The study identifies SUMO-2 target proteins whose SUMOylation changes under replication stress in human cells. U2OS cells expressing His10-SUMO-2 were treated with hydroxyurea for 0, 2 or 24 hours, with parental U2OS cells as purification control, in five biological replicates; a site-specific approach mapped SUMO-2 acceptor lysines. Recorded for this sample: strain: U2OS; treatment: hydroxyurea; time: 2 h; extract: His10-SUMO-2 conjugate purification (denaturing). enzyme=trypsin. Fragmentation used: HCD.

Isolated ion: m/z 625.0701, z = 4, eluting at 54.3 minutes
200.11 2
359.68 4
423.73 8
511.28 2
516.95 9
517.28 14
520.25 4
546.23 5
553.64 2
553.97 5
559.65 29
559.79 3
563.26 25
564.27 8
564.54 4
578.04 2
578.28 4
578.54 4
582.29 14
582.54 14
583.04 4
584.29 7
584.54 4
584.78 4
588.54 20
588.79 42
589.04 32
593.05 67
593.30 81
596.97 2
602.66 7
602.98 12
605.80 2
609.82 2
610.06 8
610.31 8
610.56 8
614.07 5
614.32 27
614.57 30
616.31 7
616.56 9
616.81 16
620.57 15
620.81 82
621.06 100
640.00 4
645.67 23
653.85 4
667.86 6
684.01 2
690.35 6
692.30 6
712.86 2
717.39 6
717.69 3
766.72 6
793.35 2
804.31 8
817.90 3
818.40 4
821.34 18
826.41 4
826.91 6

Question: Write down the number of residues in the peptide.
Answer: 20 residues in total.

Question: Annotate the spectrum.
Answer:
y6 690.35
y7²⁺ +R 423.73
y11²⁺ 667.86
y12²⁺ +V 717.39
y14³⁺ +SR 559.65
y15³⁺ +E 602.66
y16³⁺ +E 645.67
y17³⁺ +D 684.01
y18³⁺ +T 717.69
y19³⁺ +F 766.72
b1 +[+43.0058]-R 200.11
b4 +FTD 563.26
b5 +E 692.30
b6 +E 821.34
b13²⁺ 826.41
y5-NH3 616.31
b4-NH3 546.23
b6-NH3 804.31
b13-NH3²⁺ 817.90
a6 793.35
parent-H2O⁴⁺ 620.57
parent-NH3⁴⁺ 620.81
parent-NH3⁴⁺+i 621.06
b13-NH3²⁺+i 818.40
b13²⁺+i 826.91

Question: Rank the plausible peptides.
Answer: [+43.0058]-RFTDEESRVFLLDRGNTRDK
Estimated probability: 99%

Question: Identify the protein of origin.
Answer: Bcl-2-associated transcription factor 1 (BCLAF1, Q9NYF8), residues 339 to 358.

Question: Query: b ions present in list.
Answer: b1, b4, b5, b6 and b13.